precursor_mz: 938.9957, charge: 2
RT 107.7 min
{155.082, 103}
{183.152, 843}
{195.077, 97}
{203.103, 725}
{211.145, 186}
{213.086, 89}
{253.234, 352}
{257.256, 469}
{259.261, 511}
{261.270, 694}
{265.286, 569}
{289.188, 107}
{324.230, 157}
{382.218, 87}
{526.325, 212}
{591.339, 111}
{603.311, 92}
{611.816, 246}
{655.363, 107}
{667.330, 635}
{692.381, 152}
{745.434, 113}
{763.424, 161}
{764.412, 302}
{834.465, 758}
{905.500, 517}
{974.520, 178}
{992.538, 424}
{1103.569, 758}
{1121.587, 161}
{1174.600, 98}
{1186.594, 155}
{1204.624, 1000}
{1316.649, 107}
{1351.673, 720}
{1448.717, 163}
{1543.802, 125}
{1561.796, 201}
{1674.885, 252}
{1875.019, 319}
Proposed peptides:
1. (+304.21)-SQATAAASETEPLLPS	0.99
Modified residues: a TMTpro tag on the N-terminus
Chemical formula: C74[13C]7H134N18[15N]2O30
Calculated monoisotopic mass: 1875.9750 Da
Precursor mass error: +1.0 ppm
Share of listed intensity explained: 54%
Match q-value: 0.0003
Measured neutral mass: 1875.977 Da
Stretches of unproven order: S1-A3, P15-S16
Peak assignments: 203.103 [y(2)] | 211.145 [int PL] | 324.230 [int PLL] | 526.325 [y(5)] | 591.339 [b(3)] | 655.363 [y(6)] | 692.381 [b(4)] | 763.424 [b(5)] | 834.465 [b(6)] | 905.500 [b(7)] | 974.520 [b(8)-H2O] | 992.538 [b(8)] | 1103.569 [b(9)-H2O] | 1121.587 [b(9)] | 1204.624 [b(10)-H2O] | 1351.673 [b(11)] | 1448.717 [b(12)] | 1543.802 [b(13)-H2O] | 1561.796 [b(13)] | 1674.885 [b(14)]

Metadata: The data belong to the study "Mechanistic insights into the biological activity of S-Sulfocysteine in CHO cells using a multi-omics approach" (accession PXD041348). Organism: Cricetulus griseus. The sample: run type: fraction series; strain: CHO-K1 GS; material: cells; extract: tryptic peptides, high pH reversed-phase fraction; fraction: fraction 1. Proteins were cut into peptides with trypsin. Instrument for these spectra: timsTOF Pro.